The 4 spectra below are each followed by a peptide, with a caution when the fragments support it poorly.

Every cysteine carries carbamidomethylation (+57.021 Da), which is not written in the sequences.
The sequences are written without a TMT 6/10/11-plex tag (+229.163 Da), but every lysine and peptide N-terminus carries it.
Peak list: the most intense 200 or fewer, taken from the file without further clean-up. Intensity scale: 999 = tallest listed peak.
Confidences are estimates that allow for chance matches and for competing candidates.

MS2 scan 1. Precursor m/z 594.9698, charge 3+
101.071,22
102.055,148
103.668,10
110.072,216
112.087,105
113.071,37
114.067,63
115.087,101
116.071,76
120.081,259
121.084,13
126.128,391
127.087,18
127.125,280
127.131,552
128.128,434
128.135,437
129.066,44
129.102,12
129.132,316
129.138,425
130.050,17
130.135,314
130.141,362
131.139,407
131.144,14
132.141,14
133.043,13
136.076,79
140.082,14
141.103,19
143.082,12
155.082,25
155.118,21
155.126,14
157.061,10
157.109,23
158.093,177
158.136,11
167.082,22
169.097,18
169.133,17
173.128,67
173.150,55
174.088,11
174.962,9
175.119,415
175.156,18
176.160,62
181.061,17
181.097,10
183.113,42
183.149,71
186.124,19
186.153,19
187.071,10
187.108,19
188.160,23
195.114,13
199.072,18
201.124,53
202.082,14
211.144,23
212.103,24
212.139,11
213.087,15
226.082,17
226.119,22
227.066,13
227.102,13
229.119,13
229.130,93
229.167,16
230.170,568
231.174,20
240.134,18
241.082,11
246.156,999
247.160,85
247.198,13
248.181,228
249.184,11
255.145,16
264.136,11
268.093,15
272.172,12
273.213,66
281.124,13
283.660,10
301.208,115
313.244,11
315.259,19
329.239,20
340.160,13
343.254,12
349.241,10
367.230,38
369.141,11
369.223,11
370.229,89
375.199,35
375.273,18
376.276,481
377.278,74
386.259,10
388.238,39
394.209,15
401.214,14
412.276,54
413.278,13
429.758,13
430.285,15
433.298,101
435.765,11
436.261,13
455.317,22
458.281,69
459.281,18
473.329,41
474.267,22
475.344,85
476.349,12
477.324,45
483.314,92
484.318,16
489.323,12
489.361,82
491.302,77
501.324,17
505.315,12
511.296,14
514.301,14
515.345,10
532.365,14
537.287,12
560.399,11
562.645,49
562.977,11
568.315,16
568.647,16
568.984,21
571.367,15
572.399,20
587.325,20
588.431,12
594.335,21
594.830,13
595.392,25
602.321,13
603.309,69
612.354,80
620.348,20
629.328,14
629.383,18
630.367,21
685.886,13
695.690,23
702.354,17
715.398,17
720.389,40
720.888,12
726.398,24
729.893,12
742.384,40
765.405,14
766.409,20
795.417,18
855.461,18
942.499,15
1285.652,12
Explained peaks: 246.156 (y2) | 230.170 (tag ion) | 127.131 (reporter ion) | 128.135 (reporter ion) | 128.128 (reporter ion) | 129.138 (reporter ion) | 175.119 (y1) | 131.139 (reporter ion) | 126.128 (reporter ion) | 130.141 (reporter ion) | 129.132 (reporter ion) | 130.135 (reporter ion) | 127.125 (reporter ion) | 158.093 (y1-NH3) | 102.055 (imm E) | 301.208 (b1) | 112.087 (imm R-NH3) | 229.130 (y2-NH3) | 483.314 (b3-H2O) | 370.229 (b2-H2O) | 247.160 (y2 isotope) | 612.354 (b4-H2O) | 603.309 (y5) | 273.213 (a1) | 473.329 (a3) | 742.384 (y6-NH3) | 720.389 (b11-H3PO4++) | 388.238 (b2) | 375.199 (y3) | 726.398 (b5-H2O) | 157.109 (y1-H2O) | 474.267 (y4) | 630.367 (b4) | 231.174 (tag ion isotope) | 855.461 (y7-NH3) | 501.324 (b3) | 484.318 (b3-H2O isotope) | 131.144 (reporter ion) | 132.141 (reporter ion isotope) | 720.888 (b11-H3PO4++ isotope)
First choice: ASLENS[+79.9663]LREVEAR
Estimated probability: 60%
Close rivals: AS[+79.9663]LENSLREVEAR (35%)
Localization is not certain.

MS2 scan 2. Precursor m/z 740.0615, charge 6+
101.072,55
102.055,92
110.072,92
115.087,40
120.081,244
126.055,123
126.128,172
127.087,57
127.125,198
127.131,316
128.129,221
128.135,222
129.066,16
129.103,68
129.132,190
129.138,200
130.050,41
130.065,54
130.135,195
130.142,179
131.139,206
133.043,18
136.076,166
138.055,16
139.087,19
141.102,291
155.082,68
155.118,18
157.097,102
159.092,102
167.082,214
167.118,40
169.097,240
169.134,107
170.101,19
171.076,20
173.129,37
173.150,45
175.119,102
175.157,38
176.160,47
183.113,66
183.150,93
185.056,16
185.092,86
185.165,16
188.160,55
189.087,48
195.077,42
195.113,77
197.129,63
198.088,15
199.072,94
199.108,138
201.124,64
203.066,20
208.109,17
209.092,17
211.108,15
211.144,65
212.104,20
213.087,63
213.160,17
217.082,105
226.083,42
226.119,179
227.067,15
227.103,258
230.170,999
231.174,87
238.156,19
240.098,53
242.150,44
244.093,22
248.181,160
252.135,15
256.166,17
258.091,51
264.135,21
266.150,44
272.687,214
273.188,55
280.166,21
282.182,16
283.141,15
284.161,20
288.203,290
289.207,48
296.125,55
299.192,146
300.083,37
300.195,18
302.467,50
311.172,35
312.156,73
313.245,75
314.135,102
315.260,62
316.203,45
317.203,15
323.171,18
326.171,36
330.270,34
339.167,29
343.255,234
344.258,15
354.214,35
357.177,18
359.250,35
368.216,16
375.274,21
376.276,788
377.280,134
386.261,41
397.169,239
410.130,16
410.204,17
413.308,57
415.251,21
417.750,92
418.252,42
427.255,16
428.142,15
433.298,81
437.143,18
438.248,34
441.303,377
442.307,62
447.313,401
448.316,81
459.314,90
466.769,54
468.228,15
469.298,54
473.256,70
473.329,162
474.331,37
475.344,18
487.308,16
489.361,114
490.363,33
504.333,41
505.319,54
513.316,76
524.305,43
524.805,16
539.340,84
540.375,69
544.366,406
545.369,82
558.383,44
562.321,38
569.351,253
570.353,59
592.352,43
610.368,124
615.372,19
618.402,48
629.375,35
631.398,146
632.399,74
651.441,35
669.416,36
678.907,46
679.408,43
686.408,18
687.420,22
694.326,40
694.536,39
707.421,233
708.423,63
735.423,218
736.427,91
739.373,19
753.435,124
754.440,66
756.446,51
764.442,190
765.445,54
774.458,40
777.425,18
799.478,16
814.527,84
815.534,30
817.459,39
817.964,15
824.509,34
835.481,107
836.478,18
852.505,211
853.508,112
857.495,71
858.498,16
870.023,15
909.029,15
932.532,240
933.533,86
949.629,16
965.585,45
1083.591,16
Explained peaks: no ion series assigned
First choice: not identified

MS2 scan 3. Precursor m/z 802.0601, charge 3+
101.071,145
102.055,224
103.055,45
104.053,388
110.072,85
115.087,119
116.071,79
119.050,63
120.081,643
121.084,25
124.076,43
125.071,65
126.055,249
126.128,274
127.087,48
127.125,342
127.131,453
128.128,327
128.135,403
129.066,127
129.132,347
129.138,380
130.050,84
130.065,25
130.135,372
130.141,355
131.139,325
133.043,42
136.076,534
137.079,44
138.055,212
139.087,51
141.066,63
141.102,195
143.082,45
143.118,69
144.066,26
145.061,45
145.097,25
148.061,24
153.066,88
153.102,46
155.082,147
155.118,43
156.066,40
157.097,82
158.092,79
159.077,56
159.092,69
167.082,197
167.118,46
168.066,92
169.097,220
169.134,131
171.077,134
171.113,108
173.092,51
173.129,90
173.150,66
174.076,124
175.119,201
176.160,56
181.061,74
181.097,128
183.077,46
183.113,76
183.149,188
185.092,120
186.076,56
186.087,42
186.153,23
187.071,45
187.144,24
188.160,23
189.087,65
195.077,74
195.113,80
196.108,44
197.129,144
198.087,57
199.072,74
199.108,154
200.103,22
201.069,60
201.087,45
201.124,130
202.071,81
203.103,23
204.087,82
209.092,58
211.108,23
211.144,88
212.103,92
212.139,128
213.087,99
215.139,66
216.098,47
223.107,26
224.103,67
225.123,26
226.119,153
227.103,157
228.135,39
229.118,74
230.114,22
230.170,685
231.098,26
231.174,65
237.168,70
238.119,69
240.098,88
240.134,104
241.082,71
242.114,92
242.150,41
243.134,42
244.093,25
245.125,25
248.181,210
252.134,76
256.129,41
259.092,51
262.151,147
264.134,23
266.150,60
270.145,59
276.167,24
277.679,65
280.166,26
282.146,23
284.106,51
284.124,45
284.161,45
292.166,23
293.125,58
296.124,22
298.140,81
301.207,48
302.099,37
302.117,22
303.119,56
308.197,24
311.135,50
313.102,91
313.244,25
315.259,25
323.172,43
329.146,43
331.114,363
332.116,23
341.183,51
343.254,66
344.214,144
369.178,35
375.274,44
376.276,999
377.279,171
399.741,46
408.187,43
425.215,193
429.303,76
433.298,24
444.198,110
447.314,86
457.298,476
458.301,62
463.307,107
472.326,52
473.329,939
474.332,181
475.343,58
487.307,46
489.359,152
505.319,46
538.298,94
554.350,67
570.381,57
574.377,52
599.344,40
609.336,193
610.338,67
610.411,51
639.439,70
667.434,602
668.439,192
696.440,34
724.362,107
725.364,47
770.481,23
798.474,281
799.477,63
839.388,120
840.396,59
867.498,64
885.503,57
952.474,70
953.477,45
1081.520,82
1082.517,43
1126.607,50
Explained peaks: 230.170 (tag ion) | 667.434 (b4) | 136.076 (imm Y) | 457.298 (b2) | 127.131 (reporter ion) | 128.135 (reporter ion) | 104.053 (imm M) | 129.138 (reporter ion) | 130.135 (reporter ion) | 130.141 (reporter ion) | 129.132 (reporter ion) | 127.125 (reporter ion) | 128.128 (reporter ion) | 131.139 (reporter ion) | 798.474 (b5) | 126.128 (reporter ion) | 102.055 (imm E) | 175.119 (y1) | 609.336 (y5) | 425.215 (y3) | 668.439 (b4 isotope) | 262.151 (y2) | 344.214 (b1) | 839.388 (y7) | 724.362 (y6) | 538.298 (y4) | 1081.520 (y9) | 158.092 (y1-NH3) | 429.303 (a2) | 639.439 (a4) | 952.474 (y8) | 610.338 (y5 isotope) | 554.350 (b3) | 231.174 (tag ion isotope) | 867.498 (b6-H2O) | 799.477 (b5 isotope) | 458.301 (b2 isotope) | 840.396 (y7 isotope) | 885.503 (b6) | 1126.607 (b9-H3PO4) | 725.364 (y6 isotope) | 953.477 (y8 isotope) | 137.079 (imm Y isotope) | 408.187 (y3-NH3) | 1082.517 (y9 isotope) | 302.099 (int DDA) | 245.125 (y2-NH3) | 770.481 (a5)
First choice: NLPIMSTAS[+79.9663]VEIDDALYSR
Estimated probability: 40%
Close rivals: NLPIMST[+79.9663]ASVEIDDALYSR (40%); NLPIMS[+79.9663]TASVEIDDALYSR (20%)
Localization is not certain.

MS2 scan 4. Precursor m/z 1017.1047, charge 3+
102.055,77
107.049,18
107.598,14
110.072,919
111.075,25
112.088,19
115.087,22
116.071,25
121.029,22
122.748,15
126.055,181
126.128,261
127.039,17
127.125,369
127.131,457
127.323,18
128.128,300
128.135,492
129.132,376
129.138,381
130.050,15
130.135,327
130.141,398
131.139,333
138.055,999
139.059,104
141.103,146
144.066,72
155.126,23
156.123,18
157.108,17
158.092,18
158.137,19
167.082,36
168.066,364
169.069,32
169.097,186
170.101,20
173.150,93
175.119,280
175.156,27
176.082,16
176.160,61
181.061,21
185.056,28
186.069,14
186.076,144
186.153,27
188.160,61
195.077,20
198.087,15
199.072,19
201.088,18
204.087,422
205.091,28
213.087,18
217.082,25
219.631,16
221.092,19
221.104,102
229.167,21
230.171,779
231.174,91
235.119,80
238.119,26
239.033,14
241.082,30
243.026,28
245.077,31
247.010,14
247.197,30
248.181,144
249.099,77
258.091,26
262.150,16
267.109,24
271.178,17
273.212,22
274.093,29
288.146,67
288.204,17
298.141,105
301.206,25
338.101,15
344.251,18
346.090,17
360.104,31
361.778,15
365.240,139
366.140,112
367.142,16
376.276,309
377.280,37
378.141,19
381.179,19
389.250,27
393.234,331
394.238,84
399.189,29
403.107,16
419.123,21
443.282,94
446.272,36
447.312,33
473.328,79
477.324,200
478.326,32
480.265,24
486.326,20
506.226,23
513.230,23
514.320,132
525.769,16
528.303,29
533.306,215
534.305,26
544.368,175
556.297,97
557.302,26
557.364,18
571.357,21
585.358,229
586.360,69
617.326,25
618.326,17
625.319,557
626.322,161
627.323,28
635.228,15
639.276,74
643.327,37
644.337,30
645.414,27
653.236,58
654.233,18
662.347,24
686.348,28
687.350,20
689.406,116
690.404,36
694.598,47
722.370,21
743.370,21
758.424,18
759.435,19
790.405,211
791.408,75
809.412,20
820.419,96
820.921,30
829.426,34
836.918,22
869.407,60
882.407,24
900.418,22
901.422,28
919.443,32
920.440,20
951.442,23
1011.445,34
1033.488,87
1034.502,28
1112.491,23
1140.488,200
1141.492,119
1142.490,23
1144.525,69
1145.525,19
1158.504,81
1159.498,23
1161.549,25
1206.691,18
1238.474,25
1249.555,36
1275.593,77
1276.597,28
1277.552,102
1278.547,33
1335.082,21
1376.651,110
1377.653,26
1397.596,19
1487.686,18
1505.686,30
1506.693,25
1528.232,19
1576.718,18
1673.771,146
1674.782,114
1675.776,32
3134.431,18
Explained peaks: no ion series assigned
First choice: not identified

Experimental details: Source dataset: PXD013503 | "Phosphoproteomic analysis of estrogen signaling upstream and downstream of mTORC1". The sample comes from Homo sapiens. The spectra were recorded on Q Exactive.